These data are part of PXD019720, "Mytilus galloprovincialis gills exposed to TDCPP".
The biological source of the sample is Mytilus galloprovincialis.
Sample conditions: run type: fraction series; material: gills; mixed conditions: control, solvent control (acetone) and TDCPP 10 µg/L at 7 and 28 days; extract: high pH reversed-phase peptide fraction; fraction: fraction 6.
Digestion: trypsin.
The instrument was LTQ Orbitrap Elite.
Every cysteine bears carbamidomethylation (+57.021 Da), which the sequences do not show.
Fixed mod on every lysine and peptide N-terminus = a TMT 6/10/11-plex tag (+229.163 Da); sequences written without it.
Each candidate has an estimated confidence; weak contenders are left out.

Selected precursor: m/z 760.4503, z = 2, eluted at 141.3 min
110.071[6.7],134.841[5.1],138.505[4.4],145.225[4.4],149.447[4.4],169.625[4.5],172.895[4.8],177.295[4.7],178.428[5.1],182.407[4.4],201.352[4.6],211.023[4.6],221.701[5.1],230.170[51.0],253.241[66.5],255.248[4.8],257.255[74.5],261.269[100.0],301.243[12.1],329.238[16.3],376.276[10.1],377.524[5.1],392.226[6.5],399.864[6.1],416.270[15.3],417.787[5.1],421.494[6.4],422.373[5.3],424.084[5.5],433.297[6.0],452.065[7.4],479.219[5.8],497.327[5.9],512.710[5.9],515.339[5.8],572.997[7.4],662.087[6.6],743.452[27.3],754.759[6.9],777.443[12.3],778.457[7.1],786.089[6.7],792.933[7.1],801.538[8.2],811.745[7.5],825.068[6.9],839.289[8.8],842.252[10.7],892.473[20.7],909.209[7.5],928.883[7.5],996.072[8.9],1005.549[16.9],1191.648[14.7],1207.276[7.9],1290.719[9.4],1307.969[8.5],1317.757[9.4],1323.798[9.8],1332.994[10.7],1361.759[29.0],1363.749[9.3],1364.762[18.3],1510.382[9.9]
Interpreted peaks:
y(1) +K 376.276
y(2) +G 433.297
y(5) +LCA 777.443
y(6) +D 892.473
y(7) +L 1005.549
y(9) +SV 1191.648
b(1) +V 329.238
b(2) +S 416.270
b(3) +V 515.339
b(5) +LD 743.452
b(3)-H2O 497.327
a(1) 301.243
intact tag 230.170
Candidate: VSVLDLCAGK - 0.99
Modified residues: only the fixed ones | Elemental formula: C61[13C]8H120N14[15N]2O19S | Precursor error: +1.0 ppm | Intensity explained: 26% | Bonds covered: 7 of 9 | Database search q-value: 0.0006 | Protein: mRNA (guanine-N(7))-methyltransferase (MGAL_10B074667, A0A8B6EWS1) | Stretches of unproven order: L6-A8